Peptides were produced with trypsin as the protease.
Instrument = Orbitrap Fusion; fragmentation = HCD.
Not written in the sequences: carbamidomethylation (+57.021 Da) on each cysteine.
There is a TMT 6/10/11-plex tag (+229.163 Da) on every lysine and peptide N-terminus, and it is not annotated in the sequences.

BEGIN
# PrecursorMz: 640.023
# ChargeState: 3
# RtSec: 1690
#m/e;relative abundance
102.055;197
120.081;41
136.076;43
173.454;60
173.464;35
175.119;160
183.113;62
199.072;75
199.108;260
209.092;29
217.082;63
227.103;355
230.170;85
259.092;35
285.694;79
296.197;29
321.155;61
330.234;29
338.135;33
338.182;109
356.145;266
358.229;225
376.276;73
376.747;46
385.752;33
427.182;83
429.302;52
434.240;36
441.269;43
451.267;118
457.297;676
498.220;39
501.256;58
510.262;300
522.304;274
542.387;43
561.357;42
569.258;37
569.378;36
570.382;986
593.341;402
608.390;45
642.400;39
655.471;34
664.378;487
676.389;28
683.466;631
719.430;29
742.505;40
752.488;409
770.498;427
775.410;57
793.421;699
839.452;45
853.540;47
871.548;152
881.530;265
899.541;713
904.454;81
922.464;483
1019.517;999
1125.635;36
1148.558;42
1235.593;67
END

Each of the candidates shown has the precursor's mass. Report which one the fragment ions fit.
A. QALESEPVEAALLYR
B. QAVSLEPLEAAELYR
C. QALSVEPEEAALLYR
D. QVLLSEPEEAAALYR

Selected: D, QVLLSEPEEAAALYR. Matched b and y ions by option: 4 for A, 4 for B, 4 for C and 19 for D.

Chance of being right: 0.99
Ions assigned: y(1) (175.119); y(2) (338.182); y(3) (451.267); y(4) (522.304); y(5) (593.341); y(6) (664.378); y(7) (793.421); y(8) (922.464); y(9) (1019.517); y(9)(2+) (510.262); y(10) (1148.558); y(11) (1235.593); b(1) (358.229); b(2) (457.297); b(3) (570.382); b(4) (683.466); b(5) (770.498); b(6) (899.541); b(8) (1125.635); y(2)-NH3 (321.155); y(3)-NH3 (434.240); y(7)-H2O (775.410); y(8)-H2O (904.454); y(9)-H2O(2+) (501.256); b(5)-H2O (752.488); b(6)-H2O (881.530); a(1) (330.234); a(2) (429.302); a(3) (542.387); a(4) (655.471); a(5) (742.505); a(6) (871.548); internal SE-H2O (199.072); internal EP-CO (199.108); internal EP-H2O (209.092); internal SE (217.082); internal EP (227.103); internal EE (259.092); internal EPE-H2O (338.135); internal EPE (356.145); internal PEEA (427.182); internal PEEAA (498.220); internal PEEAAA (569.258); imm E (102.055); imm Y (136.076); cleaved tag (230.170)